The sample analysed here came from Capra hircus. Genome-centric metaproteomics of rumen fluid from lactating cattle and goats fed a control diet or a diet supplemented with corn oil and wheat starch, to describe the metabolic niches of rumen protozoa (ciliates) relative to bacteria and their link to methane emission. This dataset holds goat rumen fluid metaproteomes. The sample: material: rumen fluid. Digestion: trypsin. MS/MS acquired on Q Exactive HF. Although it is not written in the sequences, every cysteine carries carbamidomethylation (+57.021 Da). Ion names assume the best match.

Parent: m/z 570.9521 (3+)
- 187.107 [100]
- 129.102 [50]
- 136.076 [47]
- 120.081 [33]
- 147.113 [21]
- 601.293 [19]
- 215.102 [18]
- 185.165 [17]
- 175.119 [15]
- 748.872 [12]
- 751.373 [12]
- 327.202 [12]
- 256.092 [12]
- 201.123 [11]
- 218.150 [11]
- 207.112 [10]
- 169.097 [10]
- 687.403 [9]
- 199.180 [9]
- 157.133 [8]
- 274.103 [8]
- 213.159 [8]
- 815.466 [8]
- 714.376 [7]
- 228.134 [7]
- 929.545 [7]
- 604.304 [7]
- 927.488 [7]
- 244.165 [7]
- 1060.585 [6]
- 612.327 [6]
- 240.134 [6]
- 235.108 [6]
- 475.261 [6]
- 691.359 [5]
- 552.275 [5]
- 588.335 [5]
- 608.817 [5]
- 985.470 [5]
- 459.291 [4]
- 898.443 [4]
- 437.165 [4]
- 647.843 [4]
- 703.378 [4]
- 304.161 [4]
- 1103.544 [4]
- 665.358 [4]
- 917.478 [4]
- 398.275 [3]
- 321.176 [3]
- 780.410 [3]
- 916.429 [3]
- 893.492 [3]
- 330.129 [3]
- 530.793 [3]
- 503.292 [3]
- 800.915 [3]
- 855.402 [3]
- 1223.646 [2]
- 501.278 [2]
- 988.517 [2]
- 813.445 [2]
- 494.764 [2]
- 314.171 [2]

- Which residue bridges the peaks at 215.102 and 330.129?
  The difference is 115.027, which corresponds to aspartate (D), residue mass 115.027.

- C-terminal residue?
  Lysine, written K.

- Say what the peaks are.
  * 129.102 = y1-H2O
* 136.076 = imm. Y
* 147.113 = y1
* 187.107 = a2
* 201.123 = y2-NH3
* 207.112 = internal AY-CO
* 215.102 = b2
* 218.150 = y2
* 235.108 = internal AY
* 256.092 = internal DSA-H2O
* 274.103 = internal DSA
* 330.129 = b3
* 437.165 = internal DSAY
* 459.291 = y4
* 530.793 = y9^2
* 588.335 = y5
* 612.327 = y10^2
* 647.843 = y11^2
* 687.403 = y6
* 691.359 = y12^2
* 748.872 = y13^2
* 929.545 = y8
* 1060.585 = y9
* 1223.646 = y10

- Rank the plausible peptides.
  1. DVDSAYMNKVELQAK	99%

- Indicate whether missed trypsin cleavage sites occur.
  1 (after K9).

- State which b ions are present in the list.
  b2 and b3.